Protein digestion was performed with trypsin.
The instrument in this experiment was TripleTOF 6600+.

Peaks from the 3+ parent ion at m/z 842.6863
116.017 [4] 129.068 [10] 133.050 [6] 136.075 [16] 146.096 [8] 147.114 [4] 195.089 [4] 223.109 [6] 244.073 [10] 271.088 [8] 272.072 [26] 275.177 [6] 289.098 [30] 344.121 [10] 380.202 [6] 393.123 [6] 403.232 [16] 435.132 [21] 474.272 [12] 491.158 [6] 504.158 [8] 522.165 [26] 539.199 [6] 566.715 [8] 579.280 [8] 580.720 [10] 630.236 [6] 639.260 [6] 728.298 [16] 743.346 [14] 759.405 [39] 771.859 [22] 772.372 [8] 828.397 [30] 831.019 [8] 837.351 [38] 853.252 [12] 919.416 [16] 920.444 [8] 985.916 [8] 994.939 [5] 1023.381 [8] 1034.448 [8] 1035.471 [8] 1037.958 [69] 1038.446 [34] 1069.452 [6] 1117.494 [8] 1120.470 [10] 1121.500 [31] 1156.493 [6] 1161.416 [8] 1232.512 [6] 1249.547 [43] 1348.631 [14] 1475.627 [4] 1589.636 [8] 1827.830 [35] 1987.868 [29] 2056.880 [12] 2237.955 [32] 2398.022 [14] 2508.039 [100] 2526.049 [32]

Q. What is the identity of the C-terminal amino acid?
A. Lysine [K].

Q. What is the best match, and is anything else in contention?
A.
1. QC[Carbamidomethyl]YSC[Carbamidomethyl]GDLGHVQSDC[Carbamidomethyl]PTSAQGAK (prob. 99%)

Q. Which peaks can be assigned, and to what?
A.
129.068: int GA
136.075: immonium Y
147.114: y1
195.089: int GH
271.088: b2-H2O
272.072: b2-NH3
275.177: y3
289.098: b2
380.202: y8++
403.232: y4
435.132: b3-NH3
474.272: y5
491.158: int QSDC[Carbamidomethyl]
522.165: b4-NH3
539.199: b4
580.720: b10-H2O++
639.260: b11++
743.346: y14++
759.405: y8
771.859: y15++
828.397: y16++
853.252: b7-H2O
985.916: y19-NH3++
1023.381: b9-H2O
1034.448: y10
1037.958: y20++
1121.500: y11
1161.416: b10-NH3
1232.512: y12-NH3
1249.547: y12
1348.631: y13
1589.636: b14-H2O
1827.830: y18
1987.868: y19
2056.880: y20-H2O
2237.955: y21
2398.022: y22
2526.049: parent

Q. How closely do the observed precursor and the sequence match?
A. Referenced to the computed m/z of 842.6863, the error is 0.0 ppm.